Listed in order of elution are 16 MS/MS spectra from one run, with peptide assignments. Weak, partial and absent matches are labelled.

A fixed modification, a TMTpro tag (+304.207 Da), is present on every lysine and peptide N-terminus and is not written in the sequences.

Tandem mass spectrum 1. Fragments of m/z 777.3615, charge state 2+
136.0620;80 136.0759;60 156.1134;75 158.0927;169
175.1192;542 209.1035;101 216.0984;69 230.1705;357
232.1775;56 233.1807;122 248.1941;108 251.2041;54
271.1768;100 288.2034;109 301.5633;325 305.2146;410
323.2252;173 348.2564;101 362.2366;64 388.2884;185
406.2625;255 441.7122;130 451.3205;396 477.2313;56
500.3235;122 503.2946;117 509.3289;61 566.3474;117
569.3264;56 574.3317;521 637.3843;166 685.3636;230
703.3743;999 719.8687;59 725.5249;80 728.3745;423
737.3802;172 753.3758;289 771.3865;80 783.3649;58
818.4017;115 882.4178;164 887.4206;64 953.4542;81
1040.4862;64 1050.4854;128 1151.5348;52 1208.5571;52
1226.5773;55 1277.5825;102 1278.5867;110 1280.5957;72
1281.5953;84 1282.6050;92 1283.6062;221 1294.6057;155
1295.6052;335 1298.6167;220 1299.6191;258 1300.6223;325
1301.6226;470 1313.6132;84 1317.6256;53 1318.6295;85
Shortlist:
#1 TYS(+79.97)DEASQLR, probability 0.99
Chemical formula: C56[13C]7H102N15[15N]2O26P | Organism: Mus musculus | Order not fixed by the main ion series: S7-Q8
Interpreted peaks:
  136.0759 immonium Y
  158.0927 y1-17
  175.1192 y1
  216.0984 internal SQ
  271.1768 y2-17
  288.2034 y2
  305.2146 tag ion
  406.2625 b1
  503.2946 y4
  569.3264 b2
  574.3317 y5
  685.3636 y6-18
  703.3743 y6
  728.3745 prec-98^2+
  753.3758 b4-98
  818.4017 y7
  882.4178 b5-98
  887.4206 y8-98
  953.4542 b6-98
  1040.4862 b7-98
  1050.4854 y9-98

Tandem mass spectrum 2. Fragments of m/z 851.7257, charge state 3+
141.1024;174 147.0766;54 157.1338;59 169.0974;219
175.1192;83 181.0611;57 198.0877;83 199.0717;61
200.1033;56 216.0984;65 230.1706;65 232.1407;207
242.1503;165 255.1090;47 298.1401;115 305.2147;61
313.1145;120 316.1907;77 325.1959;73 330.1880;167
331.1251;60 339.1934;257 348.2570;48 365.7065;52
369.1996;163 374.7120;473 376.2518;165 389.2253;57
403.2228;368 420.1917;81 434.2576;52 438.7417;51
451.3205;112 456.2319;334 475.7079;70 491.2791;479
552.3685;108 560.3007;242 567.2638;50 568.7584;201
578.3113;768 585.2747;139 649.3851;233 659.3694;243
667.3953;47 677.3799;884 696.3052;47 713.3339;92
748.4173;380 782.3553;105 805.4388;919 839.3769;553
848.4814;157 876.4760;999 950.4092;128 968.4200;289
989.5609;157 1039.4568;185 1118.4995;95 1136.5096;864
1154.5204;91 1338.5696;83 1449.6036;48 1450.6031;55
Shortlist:
#1 ADSVAGAIQSDPAEGS(+79.97)QESHGR, probability 0.99
Chemical formula: C94[13C]7H163N30[15N]2O43P | Organism: Mus musculus | Order not fixed by the main ion series: Q9-S16
Interpreted peaks:
  141.1024 internal PA-28
  169.0974 internal PA
  175.1192 y1
  198.0877 internal QS-18
  200.1033 internal AGA
  216.0984 internal QS
  232.1407 y2
  242.1503 internal IQ
  298.1401 internal PAE
  305.2147 tag ion
  313.1145 internal QSD-18
  331.1251 internal QSD
  348.2570 a1
  369.1996 y3
  376.2518 b1
  420.1917 y8-98^2+
  456.2319 y4
  491.2791 b2
  560.3007 b3-18
  567.2638 y5-18
  568.7584 y11-98^2+
  578.3113 b3
  585.2747 y5
  649.3851 a4
  659.3694 b4-18
  677.3799 b4
  696.3052 y6-17
  713.3339 y6
  748.4173 b5
  782.3553 y7-98
  805.4388 b6
  839.3769 y8-98
  848.4814 a7
  876.4760 b7
  968.4200 y9-98
  989.5609 b8
  1039.4568 y10-98
  1136.5096 y11-98
  1338.5696 y13-98

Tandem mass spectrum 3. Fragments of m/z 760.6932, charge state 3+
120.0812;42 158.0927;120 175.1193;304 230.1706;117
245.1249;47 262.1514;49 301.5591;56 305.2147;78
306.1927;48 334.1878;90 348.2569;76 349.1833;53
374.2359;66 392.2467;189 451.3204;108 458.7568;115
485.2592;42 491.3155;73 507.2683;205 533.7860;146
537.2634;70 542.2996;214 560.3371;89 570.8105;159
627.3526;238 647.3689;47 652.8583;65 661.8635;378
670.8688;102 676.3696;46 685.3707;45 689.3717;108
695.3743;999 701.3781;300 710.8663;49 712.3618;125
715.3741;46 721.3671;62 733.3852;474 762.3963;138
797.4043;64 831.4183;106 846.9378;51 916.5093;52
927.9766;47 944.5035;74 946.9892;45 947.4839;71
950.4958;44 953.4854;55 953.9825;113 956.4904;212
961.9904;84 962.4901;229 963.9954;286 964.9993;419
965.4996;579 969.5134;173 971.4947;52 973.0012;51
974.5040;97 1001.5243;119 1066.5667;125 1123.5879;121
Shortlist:
#1 SVS(+79.97)SDS(+79.97)LGPPRPVSTSSR, probability 0.75
#2 SVSS(+79.97)DS(+79.97)LGPPRPVSTSSR, probability 0.20
Organism: Mus musculus
Interpreted peaks for the leading candidate:
  158.0927 y1-17
  175.1193 y1
  245.1249 y2-17
  262.1514 y2
  305.2147 tag ion
  349.1833 y3
  392.2467 b1
  485.2592 y9-17^2+
  491.3155 b2
  533.7860 y10-17^2+
  537.2634 y5
  542.2996 y10^2+
  560.3371 b3-98
  570.8105 y11^2+
  627.3526 y12^2+
  647.3689 b4-98
  661.8635 y13-98^2+
  715.3741 y7-18
  733.3852 y7
  762.3963 b5-98
  969.5134 y9-17
  1066.5667 y10-17
  1123.5879 y11-17

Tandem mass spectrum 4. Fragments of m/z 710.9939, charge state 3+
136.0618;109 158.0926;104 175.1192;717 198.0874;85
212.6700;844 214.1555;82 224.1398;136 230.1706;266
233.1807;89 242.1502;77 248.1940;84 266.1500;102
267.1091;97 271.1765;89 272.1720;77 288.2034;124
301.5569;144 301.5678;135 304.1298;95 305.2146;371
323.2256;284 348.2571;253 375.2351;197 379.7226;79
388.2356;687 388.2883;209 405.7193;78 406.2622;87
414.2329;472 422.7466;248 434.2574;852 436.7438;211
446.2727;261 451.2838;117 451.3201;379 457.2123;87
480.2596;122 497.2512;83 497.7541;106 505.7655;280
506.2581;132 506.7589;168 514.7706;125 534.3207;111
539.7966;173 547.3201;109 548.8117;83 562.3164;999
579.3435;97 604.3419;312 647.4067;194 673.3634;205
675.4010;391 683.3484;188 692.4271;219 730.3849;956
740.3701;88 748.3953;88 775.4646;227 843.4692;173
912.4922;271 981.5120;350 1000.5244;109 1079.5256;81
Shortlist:
#1 EQLM(+15.99)NSS(+79.97)LGS(+79.97)GTASLR, probability 0.50
#2 EQLM(+15.99)NS(+79.97)SLGS(+79.97)GTASLR, probability 0.40
Organism: Mus musculus
Interpreted peaks for the leading candidate:
  158.0926 y1-17
  175.1192 y1
  271.1765 y2-17
  288.2034 y2
  305.2146 tag ion
  375.2351 y3
  406.2622 a1
  434.2574 b1
  446.2727 y4
  534.3207 a2
  547.3201 y5
  562.3164 b2
  604.3419 y6
  647.4067 a3
  673.3634 y7-98
  675.4010 b3
  730.3849 y8-98
  843.4692 y9-98

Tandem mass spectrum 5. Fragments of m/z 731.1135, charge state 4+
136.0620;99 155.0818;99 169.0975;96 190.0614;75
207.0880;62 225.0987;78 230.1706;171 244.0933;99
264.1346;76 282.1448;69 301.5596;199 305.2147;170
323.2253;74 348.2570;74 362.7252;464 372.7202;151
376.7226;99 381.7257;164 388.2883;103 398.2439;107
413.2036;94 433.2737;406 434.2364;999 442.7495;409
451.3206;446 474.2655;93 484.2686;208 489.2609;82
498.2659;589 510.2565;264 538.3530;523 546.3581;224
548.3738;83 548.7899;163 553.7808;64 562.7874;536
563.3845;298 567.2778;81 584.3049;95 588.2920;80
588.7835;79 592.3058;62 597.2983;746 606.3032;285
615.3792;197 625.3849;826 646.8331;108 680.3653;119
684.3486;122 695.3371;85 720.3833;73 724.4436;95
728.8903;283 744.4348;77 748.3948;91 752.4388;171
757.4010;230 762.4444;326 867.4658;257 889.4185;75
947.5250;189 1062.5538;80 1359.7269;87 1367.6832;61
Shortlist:
#1 QLS(+79.97)HDQESVGPPSLDGQHSSK, probability 0.99
Chemical formula: C108[13C]14H196N31[15N]4O45P | Organism: Mus musculus | Order not fixed by the main ion series: S3-V9, P12-L14, G16-Q17
Interpreted peaks:
  155.0818 internal GP
  207.0880 internal HS-18
  225.0987 internal HS
  244.0933 internal DQ
  264.1346 internal PPS-18
  282.1448 internal PPS
  305.2147 tag ion
  372.7202 y4-18^2+
  376.7226 b4-98^2+
  381.7257 y4^2+
  413.2036 internal PSLD
  433.2737 b1
  434.2364 b5-98^2+
  451.3206 y1
  474.2655 y6^2+
  498.2659 b6-98^2+
  510.2565 internal PPSLD
  538.3530 y2
  546.3581 b2
  562.7874 b7-98^2+
  567.2778 internal PPSLDG
  606.3032 b8-98^2+
  615.3792 b3-98
  625.3849 y3
  680.3653 y10^2+
  684.3486 b10-98^2+
  720.3833 y11-17^2+
  728.8903 y11^2+
  744.4348 y4-18
  748.3948 y12-18^2+
  752.4388 b4-98
  757.4010 y12^2+
  762.4444 y4
  867.4658 b5-98
  947.5250 y6
  1062.5538 y7
  1359.7269 y10
  1367.6832 b10-98

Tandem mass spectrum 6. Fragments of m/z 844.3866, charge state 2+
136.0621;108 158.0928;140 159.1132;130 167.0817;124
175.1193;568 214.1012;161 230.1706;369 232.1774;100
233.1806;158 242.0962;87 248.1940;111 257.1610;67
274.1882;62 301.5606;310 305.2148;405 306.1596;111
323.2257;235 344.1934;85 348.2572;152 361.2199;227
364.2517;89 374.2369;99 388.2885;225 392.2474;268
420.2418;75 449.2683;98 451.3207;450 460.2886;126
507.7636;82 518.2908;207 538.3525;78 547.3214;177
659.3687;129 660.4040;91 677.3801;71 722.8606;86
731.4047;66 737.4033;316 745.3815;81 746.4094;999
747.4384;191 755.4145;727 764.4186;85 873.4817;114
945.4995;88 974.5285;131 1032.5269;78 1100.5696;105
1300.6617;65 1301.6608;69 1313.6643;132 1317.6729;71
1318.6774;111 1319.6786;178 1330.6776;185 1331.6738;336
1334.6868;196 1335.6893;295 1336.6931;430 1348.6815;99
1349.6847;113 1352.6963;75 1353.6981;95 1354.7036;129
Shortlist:
#1 SGS(+79.97)TGS(+79.97)SLSVSVR, probability 0.85
#2 SGS(+79.97)T(+79.97)GSSLSVSVR, probability 0.10
Chemical formula: C56[13C]7H113N17[15N]2O30P2 | Organism: Mus musculus | Order not fixed by the main ion series: S3-S6
Interpreted peaks for the leading candidate:
  158.0928 y1-17
  175.1193 y1
  257.1610 y2-17
  274.1882 y2
  305.2148 tag ion
  344.1934 y3-17
  361.2199 y3
  364.2517 a1
  392.2474 b1
  449.2683 b2
  460.2886 y4
  518.2908 b3-98
  547.3214 y5
  660.4040 y6
  747.4384 y7
  873.4817 y9-98
  974.5285 y10-98

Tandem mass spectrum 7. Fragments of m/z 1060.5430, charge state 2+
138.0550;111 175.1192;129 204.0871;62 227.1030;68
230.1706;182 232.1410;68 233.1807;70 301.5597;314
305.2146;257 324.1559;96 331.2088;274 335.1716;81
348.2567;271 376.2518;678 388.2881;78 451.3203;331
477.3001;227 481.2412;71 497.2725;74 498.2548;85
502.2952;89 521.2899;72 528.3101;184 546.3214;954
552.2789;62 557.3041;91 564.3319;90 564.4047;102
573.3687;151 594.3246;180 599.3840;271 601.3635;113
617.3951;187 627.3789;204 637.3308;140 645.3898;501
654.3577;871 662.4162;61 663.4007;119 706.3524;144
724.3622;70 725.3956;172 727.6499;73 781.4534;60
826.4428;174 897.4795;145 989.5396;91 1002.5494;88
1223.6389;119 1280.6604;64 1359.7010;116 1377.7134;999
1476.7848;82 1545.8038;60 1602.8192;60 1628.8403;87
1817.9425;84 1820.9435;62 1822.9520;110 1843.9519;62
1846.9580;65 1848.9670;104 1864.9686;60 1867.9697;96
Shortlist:
#1 ATS(+79.97)VPGPTQATAPPEVGR, probability 0.99
Chemical formula: C82[13C]7H148N23[15N]2O32P | Organism: Mus musculus | Order not fixed by the main ion series: P7-Q9, P14-E15
Interpreted peaks:
  175.1192 y1
  227.1030 internal PE
  232.1410 y2
  305.2146 tag ion
  324.1559 internal PPE
  331.2088 y3
  348.2567 a1
  376.2518 b1
  477.3001 b2
  481.2412 internal PGPTQ
  546.3214 b3-98
  552.2789 internal PGPTQA
  557.3041 y5
  637.3308 y6-17
  645.3898 b4-98
  654.3577 y6
  725.3956 y7
  826.4428 y8
  897.4795 y9
  1223.6389 y12
  1280.6604 y13
  1359.7010 y14-18
  1377.7134 y14
  1476.7848 y15
  1545.8038 y16-98

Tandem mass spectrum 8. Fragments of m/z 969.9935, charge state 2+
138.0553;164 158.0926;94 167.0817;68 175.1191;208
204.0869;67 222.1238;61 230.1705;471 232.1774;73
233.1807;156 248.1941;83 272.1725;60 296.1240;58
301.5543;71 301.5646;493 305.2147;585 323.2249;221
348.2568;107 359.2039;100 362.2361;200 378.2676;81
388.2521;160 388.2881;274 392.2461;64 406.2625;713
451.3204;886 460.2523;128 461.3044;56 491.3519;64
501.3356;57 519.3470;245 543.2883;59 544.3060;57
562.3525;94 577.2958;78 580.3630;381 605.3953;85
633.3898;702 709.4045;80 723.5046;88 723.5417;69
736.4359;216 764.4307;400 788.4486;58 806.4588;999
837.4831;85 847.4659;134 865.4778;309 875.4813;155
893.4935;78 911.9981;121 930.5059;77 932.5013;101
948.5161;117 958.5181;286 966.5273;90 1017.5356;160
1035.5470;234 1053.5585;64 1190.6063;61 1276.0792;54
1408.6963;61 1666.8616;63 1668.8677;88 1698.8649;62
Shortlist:
#1 TLNMTTS(+79.97)PEEK, probability 0.95
Chemical formula: C67[13C]14H138N15[15N]4O30PS | Organism: Mus musculus | Order not fixed by the main ion series: none
Interpreted peaks:
  305.2147 tag ion
  378.2676 a1
  406.2625 b1
  451.3204 y1
  491.3519 a2
  501.3356 b2-18
  519.3470 b2
  562.3525 y2-18
  580.3630 y2
  605.3953 a3
  633.3898 b3
  709.4045 y3
  736.4359 a4
  764.4307 b4
  788.4486 y4-18
  806.4588 y4
  837.4831 a5
  847.4659 b5-18
  865.4778 b5
  875.4813 y5-98
  948.5161 b6-18
  966.5273 b6
  1035.5470 b7-98

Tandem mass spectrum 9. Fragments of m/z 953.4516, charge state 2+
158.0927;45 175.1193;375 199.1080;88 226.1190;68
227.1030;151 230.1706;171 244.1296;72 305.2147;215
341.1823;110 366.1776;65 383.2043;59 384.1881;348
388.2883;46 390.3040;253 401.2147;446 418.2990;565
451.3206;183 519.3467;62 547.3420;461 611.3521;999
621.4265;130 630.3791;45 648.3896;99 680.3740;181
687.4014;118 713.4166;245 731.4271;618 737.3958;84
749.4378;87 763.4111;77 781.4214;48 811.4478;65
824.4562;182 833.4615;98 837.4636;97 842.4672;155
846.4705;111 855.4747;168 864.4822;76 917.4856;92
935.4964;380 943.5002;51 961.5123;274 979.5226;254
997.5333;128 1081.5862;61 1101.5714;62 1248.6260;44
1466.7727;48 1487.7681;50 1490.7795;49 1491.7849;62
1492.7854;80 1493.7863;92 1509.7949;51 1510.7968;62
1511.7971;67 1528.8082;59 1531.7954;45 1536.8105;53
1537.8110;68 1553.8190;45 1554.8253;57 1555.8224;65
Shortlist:
#1 LETT(+79.97)PTTS(+79.97)PLPER, probability 0.95
Chemical formula: C70[13C]7H131N17[15N]2O32P2 | Organism: Mus musculus | Order not fixed by the main ion series: T4-S8, P9-L10, P11-E12
Interpreted peaks:
  158.0927 y1-17
  175.1193 y1
  199.1080 internal PT
  227.1030 internal PE
  305.2147 tag ion
  383.2043 y3-18
  384.1881 y3-17
  390.3040 a1
  401.2147 y3
  418.2990 b1
  519.3467 a2
  547.3420 b2
  611.3521 y5
  630.3791 b3-18
  648.3896 b3
  680.3740 y6-98
  731.4271 b4-98
  781.4214 y7-98
  979.5226 y9-98

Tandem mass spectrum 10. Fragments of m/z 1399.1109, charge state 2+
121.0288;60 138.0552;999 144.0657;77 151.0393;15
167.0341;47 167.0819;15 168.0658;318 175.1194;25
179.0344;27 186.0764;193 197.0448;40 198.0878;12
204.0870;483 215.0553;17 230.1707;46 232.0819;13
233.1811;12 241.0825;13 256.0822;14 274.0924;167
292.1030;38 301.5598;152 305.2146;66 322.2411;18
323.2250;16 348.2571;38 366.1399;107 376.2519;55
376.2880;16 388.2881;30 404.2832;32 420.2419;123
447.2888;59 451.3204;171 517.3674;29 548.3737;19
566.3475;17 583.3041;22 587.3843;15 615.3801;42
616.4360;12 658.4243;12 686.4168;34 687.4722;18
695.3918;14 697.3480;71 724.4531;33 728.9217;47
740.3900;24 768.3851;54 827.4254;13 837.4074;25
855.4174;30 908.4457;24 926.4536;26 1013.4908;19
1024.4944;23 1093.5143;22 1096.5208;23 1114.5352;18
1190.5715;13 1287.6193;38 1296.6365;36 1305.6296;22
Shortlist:
#1 DYNASASTIS(+79.97)PPSS(+79.97)MEEDK, probability 0.80
#2 DYNASASTIS(+79.97)PPS(+79.97)SMEEDK, probability 0.15
Organism: Mus musculus
Interpreted peaks for the leading candidate:
  305.2146 tag ion
  420.2419 b1
  451.3204 y1
  566.3475 y2
  583.3041 b2
  695.3918 y3
  697.3480 b3
  740.3900 a4
  768.3851 b4
  827.4254 a5
  837.4074 b5-18
  855.4174 b5
  908.4457 b6-18
  926.4536 b6
  1013.4908 b7
  1024.4944 y6-98
  1096.5208 b8-18
  1114.5352 b8
  1296.6365 b10-98
  1305.6296 y9-98

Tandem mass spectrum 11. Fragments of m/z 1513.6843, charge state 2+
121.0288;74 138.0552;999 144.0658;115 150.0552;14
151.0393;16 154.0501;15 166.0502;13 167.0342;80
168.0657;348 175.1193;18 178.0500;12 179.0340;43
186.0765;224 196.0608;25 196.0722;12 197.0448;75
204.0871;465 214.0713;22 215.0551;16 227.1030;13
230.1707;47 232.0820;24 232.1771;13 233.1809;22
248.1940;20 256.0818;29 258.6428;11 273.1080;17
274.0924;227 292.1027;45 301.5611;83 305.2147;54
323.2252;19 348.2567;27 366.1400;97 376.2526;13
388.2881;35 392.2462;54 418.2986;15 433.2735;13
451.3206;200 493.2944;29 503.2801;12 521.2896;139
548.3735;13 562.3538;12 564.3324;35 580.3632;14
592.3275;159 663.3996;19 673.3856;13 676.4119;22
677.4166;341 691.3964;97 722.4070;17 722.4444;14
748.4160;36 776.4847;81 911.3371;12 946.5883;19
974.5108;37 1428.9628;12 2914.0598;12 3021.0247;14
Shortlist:
#1 SEAVGPEPGS(+79.97)SGEETS(+79.97)DAVVPEK, probability 0.20
#2 SEAVGPEPGSS(+79.97)GEETS(+79.97)DAVVPEK, probability 0.20
#3 SEAVGPEPGS(+79.97)SGEET(+79.97)SDAVVPEK, probability 0.15
#4 SEAVGPEPGSSGEET(+79.97)S(+79.97)DAVVPEK, probability 0.15
#5 other, probability 0.30
Interpreted peaks for the leading candidate:
  305.2147 tag ion
  392.2462 b1
  451.3206 y1
  493.2944 a2
  503.2801 b2-18
  521.2896 b2
  562.3538 y2-18
  564.3324 a3
  580.3632 y2
  592.3275 b3
  663.3996 a4
  673.3856 b4-18
  677.4166 y3
  691.3964 b4
  748.4160 b5
  776.4847 y4
  946.5883 y6
  974.5108 b7

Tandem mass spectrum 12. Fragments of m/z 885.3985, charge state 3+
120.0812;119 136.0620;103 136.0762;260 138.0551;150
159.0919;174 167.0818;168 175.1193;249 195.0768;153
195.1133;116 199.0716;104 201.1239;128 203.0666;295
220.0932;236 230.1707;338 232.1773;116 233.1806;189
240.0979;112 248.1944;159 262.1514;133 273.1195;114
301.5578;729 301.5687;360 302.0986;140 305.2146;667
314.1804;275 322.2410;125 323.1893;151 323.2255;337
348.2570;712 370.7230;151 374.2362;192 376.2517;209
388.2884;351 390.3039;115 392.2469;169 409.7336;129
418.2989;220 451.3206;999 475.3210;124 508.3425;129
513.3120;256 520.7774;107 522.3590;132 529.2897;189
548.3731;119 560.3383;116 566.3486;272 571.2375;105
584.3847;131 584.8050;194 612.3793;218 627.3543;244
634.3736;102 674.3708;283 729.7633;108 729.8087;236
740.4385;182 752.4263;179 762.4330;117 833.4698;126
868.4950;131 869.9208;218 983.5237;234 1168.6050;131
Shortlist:
#1 AHNLQDGQLS(+79.97)DTGDLGEDIASN, probability 0.45
#2 AHNLQDGQLSDT(+79.97)GDLGEDIASN, probability 0.45
Organism: Mus musculus
Interpreted peaks for the leading candidate:
  203.0666 y2-17
  220.0932 y2
  273.1195 y3-18
  302.0986 internal GED
  305.2146 tag ion
  314.1804 b3^2+
  348.2570 a1
  370.7230 b4^2+
  376.2517 b1
  513.3120 b2
  520.7774 b7^2+
  584.8050 b8^2+
  627.3543 b3
  740.4385 b4
  868.4950 b5
  869.9208 b14-98^2+
  983.5237 b6
  1168.6050 b8

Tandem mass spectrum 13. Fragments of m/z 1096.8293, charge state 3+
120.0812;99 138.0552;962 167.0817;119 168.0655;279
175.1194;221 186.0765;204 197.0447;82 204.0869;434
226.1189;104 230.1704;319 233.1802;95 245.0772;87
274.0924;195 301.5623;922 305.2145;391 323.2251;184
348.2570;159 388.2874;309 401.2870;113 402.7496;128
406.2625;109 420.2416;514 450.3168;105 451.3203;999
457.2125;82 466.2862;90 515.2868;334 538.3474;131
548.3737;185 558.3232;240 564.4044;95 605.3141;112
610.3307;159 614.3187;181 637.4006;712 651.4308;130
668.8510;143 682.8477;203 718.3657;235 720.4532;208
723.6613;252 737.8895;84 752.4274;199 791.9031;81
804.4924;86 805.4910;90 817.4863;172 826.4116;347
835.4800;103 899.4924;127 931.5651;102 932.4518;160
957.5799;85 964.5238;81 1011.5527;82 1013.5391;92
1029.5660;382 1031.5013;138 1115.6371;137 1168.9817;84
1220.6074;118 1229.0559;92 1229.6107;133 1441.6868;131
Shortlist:
#1 DLQRPDS(+79.97)EHAFS(+79.97)PDSENFDWK, probability 0.99
Chemical formula: C126[13C]14H206N32[15N]4O51P2 | Organism: Mus musculus | Order not fixed by the main ion series: L2-R4, P5-D6, S7-S12, P13-D14, S15-E16
Interpreted peaks:
  120.0812 immonium F
  305.2145 tag ion
  420.2416 b1
  451.3203 y1
  515.2868 b6^2+
  614.3187 b8-98^2+
  637.4006 y2
  682.8477 b9-98^2+
  718.3657 b10-98^2+
  752.4274 y3
  791.9031 b11-98^2+
  817.4863 b4
  899.4924 y4
  1011.5527 b6-18
  1013.5391 y5
  1029.5660 b6
  1229.6107 y7
  1441.6868 y9

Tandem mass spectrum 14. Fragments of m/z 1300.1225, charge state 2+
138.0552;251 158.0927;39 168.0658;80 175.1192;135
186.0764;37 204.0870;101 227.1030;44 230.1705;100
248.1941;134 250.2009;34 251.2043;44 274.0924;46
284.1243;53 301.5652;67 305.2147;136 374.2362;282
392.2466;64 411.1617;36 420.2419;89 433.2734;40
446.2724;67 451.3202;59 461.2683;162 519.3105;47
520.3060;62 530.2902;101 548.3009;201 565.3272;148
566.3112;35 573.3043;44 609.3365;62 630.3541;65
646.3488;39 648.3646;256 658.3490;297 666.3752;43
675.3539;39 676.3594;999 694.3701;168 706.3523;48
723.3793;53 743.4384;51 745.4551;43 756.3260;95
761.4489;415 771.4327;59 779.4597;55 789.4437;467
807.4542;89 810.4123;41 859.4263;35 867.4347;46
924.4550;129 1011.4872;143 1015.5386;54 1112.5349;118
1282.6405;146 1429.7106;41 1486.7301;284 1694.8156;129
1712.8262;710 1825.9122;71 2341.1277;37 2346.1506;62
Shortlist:
#1 SS(+79.97)SQIPEGFGLTSGGSNYSLAR, probability 0.75
#2 S(+79.97)SSQIPEGFGLTSGGSNYSLAR, probability 0.15
#3 SSS(+79.97)QIPEGFGLTSGGSNYSLAR, probability 0.10
Organism: Mus musculus
Interpreted peaks for the leading candidate:
  158.0927 y1-17
  175.1192 y1
  227.1030 internal PE
  284.1243 internal PEG
  305.2147 tag ion
  392.2466 b1
  446.2724 y4
  461.2683 b2-98
  548.3009 b3-98
  609.3365 y5
  676.3594 b4-98
  706.3523 y6-17
  723.3793 y6
  756.3260 b4-18
  789.4437 b5-98
  810.4123 y7
  867.4347 y8
  924.4550 y9
  1011.4872 y10
  1015.5386 b7-98
  1112.5349 y11
  1282.6405 y13
  1429.7106 y14
  1486.7301 y15
  1694.8156 y17-18
  1712.8262 y17
  1825.9122 y18

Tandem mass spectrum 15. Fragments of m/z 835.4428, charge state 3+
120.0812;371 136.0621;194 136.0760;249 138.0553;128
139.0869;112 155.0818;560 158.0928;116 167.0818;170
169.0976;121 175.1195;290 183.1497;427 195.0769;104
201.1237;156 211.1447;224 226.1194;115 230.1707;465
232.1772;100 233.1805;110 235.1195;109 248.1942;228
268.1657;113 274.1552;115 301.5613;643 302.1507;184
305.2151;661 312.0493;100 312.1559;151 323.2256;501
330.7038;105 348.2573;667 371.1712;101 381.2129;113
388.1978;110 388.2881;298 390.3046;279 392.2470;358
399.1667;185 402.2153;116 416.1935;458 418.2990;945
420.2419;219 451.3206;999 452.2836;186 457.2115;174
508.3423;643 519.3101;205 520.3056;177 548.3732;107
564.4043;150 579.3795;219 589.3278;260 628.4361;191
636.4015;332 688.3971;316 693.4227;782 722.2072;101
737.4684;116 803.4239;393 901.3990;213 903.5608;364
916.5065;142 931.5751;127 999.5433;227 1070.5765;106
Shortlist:
#1 SQS(+79.97)VDITAPGFNPLGGAGK, probability 0.99
Chemical formula: C95[13C]14H177N24[15N]4O36P | Organism: Mus musculus | Order not fixed by the main ion series: S3-D5, I6-N12, P13-L14
Interpreted peaks:
  120.0812 immonium F
  226.1194 internal APG
  268.1657 internal PLG
  302.1507 internal PGF
  305.2151 tag ion
  392.2470 b1
  416.1935 internal PGFN
  451.3206 y1
  452.2836 y7^2+
  508.3423 y2
  520.3056 b2
  579.3795 y3
  589.3278 b3-98
  636.4015 y4
  688.3971 b4-98
  693.4227 y5
  803.4239 b5-98
  901.3990 b5
  903.5608 y7
  916.5065 b6-98

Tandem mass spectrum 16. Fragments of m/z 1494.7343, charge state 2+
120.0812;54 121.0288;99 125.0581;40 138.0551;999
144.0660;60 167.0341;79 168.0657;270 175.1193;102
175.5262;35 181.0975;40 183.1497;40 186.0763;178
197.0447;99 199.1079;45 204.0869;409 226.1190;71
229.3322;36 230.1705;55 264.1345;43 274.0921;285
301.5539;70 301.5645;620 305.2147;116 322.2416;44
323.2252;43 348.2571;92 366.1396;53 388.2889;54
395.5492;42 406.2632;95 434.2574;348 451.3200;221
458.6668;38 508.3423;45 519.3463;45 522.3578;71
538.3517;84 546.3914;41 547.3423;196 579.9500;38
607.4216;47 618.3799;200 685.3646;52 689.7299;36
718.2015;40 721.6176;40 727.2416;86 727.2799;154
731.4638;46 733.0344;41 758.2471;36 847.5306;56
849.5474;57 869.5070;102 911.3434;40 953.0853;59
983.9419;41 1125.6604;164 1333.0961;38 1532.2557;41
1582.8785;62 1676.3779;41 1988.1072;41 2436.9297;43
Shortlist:
#1 ELALS(+79.97)S(+79.97)PEDLTQDFEELKR, probability 0.98
Chemical formula: C112[13C]14H206N26[15N]4O48P2 | Organism: Mus musculus | Order not fixed by the main ion series: S5-D9, L10-D13, F14-E15, E16-L17
Interpreted peaks:
  120.0812 immonium F
  175.1193 y1
  305.2147 tag ion
  406.2632 a1
  434.2574 b1
  519.3463 a2
  547.3423 b2
  607.4216 y2
  618.3799 b3
  731.4638 b4
  849.5474 y4
  1125.6604 y6
  1582.8785 y10

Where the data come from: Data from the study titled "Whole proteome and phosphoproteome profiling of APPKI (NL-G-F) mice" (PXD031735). organism=Mus musculus. Brain proteome and phosphoproteome of APP knock-in (NL-G-F) mice were profiled with TMT labelling and compared with wild type controls to understand molecular changes in amyloid pathology. The digest was prepared with trypsin. Fragmentation: HCD; instrument: Q Exactive HF.